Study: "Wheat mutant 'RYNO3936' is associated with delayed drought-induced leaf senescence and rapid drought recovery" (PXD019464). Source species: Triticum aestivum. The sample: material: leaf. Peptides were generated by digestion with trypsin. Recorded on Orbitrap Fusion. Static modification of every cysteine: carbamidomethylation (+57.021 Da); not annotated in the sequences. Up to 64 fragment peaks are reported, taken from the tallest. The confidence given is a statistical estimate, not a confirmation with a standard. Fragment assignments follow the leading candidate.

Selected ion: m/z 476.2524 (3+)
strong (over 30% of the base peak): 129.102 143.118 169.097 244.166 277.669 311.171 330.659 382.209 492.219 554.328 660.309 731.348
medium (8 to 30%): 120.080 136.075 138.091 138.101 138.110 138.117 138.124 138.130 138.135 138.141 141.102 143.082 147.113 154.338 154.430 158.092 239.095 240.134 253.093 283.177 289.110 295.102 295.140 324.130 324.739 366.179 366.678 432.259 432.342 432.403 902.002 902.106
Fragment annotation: 147.113 -> y1 +K, 244.166 -> y2 +P, 554.328 -> y6, 277.669 -> y6++, 253.093 -> b2 +DH, 324.130 -> b3 +A, 492.219 -> b5 +PA, 295.140 -> b6++ +P, 660.309 -> b7 +A, 330.659 -> b7++, 731.348 -> b8 +A, 366.179 -> b8++, 129.102 -> y1-H2O, 141.102 -> int(AP-CO), 143.082 -> int(AA), 169.097 -> int(AP), 240.134 -> int(APA), 311.171 -> int(APAA), 382.209 -> int(PAAAA)
ID: DHAPAPAAAAPAAAPK - high
Matched intensity: 65%
Bond coverage: 9 of 15
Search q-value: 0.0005
Protein match: Ribosomal protein L19 (CFC21_021776, A0A9R1EAN8)
Location: 187-202
Protein's organism: Triticum aestivum
Order not fixed by the main ion series: D1-H2, P4-A5, P11-A14